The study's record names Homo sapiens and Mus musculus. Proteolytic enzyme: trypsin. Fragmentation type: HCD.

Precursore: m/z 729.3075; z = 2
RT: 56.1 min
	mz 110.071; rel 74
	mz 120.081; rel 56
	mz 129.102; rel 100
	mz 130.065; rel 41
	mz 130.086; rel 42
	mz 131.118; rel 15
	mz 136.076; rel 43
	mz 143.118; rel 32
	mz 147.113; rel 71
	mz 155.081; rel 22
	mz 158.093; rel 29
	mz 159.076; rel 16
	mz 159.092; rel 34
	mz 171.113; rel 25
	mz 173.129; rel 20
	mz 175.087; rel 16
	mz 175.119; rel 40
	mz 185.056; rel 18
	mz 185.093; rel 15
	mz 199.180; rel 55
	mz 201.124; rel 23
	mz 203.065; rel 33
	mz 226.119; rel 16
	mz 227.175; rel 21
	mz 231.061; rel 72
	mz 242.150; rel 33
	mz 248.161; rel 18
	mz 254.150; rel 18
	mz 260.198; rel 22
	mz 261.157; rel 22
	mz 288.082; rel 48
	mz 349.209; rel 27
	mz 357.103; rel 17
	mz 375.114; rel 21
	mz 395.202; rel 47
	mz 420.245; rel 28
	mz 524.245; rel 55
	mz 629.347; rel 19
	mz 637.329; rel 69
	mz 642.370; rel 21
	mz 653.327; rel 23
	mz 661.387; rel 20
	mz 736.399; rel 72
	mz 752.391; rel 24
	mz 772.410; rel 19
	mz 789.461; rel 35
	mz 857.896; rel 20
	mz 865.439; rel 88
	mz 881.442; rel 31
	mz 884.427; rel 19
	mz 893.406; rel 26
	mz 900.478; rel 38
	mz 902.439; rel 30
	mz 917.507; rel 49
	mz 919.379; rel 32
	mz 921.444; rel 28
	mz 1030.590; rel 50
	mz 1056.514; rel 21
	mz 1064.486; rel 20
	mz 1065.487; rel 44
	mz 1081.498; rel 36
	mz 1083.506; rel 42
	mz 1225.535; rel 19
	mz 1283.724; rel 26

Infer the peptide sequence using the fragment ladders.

Neutral precursor mass: 1456.600 Da, from m/z 729.3075 at charge 2+.

Start at 19.018 (water plus a proton) and follow the y series from the C-terminus:
y1 175.119: +156.101 = R
y3 395.202: +220.083 = a gap (could be G + Y, in either order)
y4 524.245: +129.043 = E
y5 637.329: +113.084 = L/I
y6 736.399: +99.070 = V
y7 865.439: +129.040 = E
y 1083.506: +218.067 = a gap (could be A + M(+15.99), or M + S, in either order)
What remains between the final y ion and the whole peptide (MH+)? 374.10 = a gap of unknown composition

Reading from the N-terminal end, the b series starts at a proton (1.007):
b2 231.061: +230.054 = possibly D + D
b3 288.082: +57.021 = G
b4 375.114: +87.032 = S

Result: [gap 230.054]GS[gap 218.067]EVLE[gap 220.083]R, incomplete where a mass is shown. L stands for leucine or isoleucine, which have the same mass.

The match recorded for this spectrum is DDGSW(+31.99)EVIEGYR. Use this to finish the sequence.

Gap 230.054 -> DD (230.054)
Gap 218.067 -> W(+31.99) (218.069)
Gap 220.083 -> GY (220.085)
The peptide's calculated mass is 1456.611 Da.

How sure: strong
Assigned peaks:
  175.119 y1 +R
  395.202 y3 +GY
  524.245 y4 +E
  637.329 y5 +I
  736.399 y6 +V
  865.439 y7 +E
  1083.506 y8 +W(+31.99)
  231.061 b2 +DD
  288.082 b3 +G
  375.114 b4 +S
  158.093 y1-NH3
  357.103 b4-H2O
  203.065 a2
  136.076 Y immonium
  159.092 W immonium